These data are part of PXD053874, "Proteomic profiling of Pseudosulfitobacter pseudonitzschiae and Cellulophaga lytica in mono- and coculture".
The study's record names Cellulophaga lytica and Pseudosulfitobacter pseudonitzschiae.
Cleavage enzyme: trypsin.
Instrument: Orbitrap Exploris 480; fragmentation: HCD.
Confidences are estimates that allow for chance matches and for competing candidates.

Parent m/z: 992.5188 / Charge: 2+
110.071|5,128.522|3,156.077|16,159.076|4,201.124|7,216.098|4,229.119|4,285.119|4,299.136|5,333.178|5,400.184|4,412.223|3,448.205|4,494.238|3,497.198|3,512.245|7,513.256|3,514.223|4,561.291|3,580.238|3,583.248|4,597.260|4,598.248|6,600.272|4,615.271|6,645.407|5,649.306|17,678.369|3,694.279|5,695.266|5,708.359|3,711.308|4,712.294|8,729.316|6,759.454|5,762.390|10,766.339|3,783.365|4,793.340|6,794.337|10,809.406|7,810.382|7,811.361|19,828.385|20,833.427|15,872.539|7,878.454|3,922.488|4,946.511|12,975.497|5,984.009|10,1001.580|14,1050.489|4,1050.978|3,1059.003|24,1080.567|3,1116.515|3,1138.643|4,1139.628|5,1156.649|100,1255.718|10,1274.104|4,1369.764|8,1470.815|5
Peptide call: DLGNNTNVPILALHNLEH (very high)
Modified residues: none; Chemical formula: C86H138N26O28; Share of listed intensity explained: 68%; Backbone bonds with an ion: 13 of 17; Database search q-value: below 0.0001; Species: Cellulophaga lytica; Stretches of unproven order: D1-L2, G3-N4, P9-I10, N15-L16
Annotated peaks: 156.077 y1, 285.119 y2, 512.245 y4, 649.306 y5, 762.390 y6, 833.427 y7, 946.511 y8, 1156.649 y10, 1255.718 y11, 1369.764 y12, 1470.815 y13, 878.454 y16^2, 229.119 b2, 400.184 b4, 514.223 b5, 615.271 b6, 729.316 b7, 828.385 b8, 494.238 y4-H2O, 1138.643 y10-H2O, 1139.628 y10-NH3, 497.198 b5-NH3, 597.260 b6-H2O, 598.248 b6-NH3, 711.308 b7-H2O, 712.294 b7-NH3, 810.382 b8-H2O, 811.361 b8-NH3, 201.124 a2, 984.009 precursor-NH3^2, 216.098 NT internal, 645.407 PILALH internal, 110.071 H immonium